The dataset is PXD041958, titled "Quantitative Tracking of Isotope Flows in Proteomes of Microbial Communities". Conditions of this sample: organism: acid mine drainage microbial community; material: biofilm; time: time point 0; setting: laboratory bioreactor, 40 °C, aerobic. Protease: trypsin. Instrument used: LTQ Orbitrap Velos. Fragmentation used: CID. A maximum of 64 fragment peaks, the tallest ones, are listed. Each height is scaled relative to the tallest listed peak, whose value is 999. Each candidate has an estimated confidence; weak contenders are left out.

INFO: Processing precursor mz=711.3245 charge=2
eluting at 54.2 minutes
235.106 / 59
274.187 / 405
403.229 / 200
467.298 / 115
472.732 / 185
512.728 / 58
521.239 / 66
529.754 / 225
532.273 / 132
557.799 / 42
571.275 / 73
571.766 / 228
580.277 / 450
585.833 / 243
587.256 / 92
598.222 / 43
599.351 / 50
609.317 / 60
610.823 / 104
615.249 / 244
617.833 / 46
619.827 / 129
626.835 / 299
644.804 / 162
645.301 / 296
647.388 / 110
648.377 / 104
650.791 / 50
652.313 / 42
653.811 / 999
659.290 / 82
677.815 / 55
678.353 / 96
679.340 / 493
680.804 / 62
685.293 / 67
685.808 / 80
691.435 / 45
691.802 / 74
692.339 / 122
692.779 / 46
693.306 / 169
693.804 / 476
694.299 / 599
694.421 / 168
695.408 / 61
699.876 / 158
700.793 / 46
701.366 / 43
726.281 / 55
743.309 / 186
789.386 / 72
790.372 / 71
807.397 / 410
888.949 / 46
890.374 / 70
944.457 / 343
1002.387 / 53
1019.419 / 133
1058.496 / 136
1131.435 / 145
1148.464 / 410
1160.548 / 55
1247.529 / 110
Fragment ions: 274.187: y2, 403.229: y3, 532.273: y4, 679.340: y5, 807.397: y6, 944.457: y7, 472.732: y7++, 1058.496: y8, 529.754: y8++, 580.277: y9++, 653.811: y10++, 615.249: b5, 743.309: b6, 890.374: b7, 1019.419: b8, 1148.464: b9, 1247.529: b10, 789.386: y6-H2O, 790.372: y6-NH3, 521.239: y8-NH3++, 571.275: y9-H2O++, 571.766: y9-NH3++, 644.804: y10-H2O++, 645.301: y10-NH3++, 598.222: b5-NH3, 726.281: b6-NH3, 1002.387: b8-NH3, 1131.435: b9-NH3, 235.106: a2, 587.256: a5
Top candidate: N(deam)FTNHQFEQ(deam)VR
ID confidence: 0.99
Monoisotopic mass: 1420.6371 Da
Share of listed intensity explained: 62%
Backbone bonds with an ion: 10 of 10
Order not shown by the fragments: none